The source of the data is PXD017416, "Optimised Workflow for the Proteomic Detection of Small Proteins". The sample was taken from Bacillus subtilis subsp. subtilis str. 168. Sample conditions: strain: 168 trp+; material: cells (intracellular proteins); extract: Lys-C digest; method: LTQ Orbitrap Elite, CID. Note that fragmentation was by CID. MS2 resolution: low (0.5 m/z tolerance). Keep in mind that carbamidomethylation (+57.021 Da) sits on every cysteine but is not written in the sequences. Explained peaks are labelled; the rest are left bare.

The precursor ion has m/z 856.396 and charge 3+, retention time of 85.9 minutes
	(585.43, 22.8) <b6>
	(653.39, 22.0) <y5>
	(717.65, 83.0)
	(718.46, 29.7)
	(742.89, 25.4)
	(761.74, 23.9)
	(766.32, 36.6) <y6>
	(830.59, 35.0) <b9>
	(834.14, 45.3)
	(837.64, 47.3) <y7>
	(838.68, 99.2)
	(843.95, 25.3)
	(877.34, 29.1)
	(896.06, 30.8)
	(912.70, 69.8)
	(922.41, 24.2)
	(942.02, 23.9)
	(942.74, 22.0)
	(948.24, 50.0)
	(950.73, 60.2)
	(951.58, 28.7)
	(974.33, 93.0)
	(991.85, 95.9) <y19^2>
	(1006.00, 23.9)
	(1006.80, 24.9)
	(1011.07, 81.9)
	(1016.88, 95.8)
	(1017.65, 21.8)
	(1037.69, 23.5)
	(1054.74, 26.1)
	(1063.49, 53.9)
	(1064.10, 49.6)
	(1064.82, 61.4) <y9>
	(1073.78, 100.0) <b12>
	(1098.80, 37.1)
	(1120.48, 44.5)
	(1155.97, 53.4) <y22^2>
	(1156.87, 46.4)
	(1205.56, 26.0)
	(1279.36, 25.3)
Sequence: GAEITISASGADEN[Deamidated]DALNALEETM[Oxidation]K [75%]; else GAEITISASGADENDALNALEETM[Oxidation]K as its M+1 isotope [10%]
Deamidation and a 13C precursor both add about 1 Da.
From protein: Phosphocarrier protein HPr (ptsH, P08877) | Protein's organism: Bacillus subtilis | Precursor neutral mass: 2566.166 Da